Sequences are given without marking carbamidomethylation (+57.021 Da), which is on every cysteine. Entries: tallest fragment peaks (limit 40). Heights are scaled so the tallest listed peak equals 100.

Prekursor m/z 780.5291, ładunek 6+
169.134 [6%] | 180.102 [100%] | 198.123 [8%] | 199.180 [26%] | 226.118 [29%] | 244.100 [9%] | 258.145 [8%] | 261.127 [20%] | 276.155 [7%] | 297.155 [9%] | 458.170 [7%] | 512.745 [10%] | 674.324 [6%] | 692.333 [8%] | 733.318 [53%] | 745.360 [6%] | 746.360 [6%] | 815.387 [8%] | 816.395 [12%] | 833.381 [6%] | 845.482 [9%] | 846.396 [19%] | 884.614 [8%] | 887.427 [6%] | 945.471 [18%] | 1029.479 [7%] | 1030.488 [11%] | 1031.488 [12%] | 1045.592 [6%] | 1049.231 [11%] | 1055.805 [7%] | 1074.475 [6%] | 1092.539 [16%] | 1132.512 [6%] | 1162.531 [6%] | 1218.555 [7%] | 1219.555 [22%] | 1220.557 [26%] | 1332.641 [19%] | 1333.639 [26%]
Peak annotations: 276.155 -> y(2) +EK, 733.318 -> y(6), 846.396 -> y(7) +L, 945.471 -> y(8) +V, 1092.539 -> y(9) +F, 692.333 -> y(12)²⁺ +PGH, 261.127 -> b(2) +IM[+15.9949], 258.145 -> y(2)-H2O, 297.155 -> internal PQA, 458.170 -> internal PCAE
Ranking: {"IM[+15.9949]PQASFDQLHMVSETVHDVLHACCKDEPGHFVLPCAEEK": "tentative, 60%"}

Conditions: Sample: Salmo salar. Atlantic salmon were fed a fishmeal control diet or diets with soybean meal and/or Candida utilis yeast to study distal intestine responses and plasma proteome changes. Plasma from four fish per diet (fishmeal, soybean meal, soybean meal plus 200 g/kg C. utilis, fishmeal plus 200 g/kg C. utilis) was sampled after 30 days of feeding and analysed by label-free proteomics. The sample was digested using trypsin. The instrument in this experiment was Q Exactive.